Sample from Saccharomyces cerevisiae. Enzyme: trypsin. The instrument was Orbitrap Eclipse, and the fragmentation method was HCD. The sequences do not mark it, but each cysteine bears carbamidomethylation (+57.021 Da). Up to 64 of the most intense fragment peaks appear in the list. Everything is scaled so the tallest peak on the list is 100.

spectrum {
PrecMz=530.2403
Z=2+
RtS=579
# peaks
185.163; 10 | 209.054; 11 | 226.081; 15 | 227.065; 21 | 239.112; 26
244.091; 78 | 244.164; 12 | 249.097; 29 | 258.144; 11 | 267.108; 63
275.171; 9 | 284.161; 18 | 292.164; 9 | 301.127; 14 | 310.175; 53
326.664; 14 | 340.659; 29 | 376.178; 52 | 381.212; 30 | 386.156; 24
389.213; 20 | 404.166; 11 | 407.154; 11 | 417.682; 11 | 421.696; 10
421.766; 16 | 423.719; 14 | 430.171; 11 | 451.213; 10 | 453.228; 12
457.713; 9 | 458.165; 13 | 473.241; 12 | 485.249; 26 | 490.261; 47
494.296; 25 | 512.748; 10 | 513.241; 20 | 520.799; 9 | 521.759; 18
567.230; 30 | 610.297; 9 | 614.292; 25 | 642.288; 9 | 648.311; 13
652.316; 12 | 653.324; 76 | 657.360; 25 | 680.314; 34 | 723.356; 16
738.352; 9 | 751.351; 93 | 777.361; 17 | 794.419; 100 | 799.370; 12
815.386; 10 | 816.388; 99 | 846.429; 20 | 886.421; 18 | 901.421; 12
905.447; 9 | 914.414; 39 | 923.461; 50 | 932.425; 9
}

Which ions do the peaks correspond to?
226.081,b2-H2O+
227.065,b2-NH3+
244.091,b2+
258.144,y2-NH3+
275.171,y2+
389.213,y3+
407.154,b3+
490.261,y4+
653.324,y5+
816.388,y6+

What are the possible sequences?
DQYYTNQK
Probability: 99%
Probably mixed in: HEHYLAYK (2+, m/z 530.76): b2+ 267.108, y2+ 310.175, y3+ 381.212, b3+ 404.166, y4+ 494.296, b4+ 567.230, y5+ 657.360, b5+ 680.314, b6+ 751.351, y6+ 794.419, b7+ 914.414, y7+ 923.461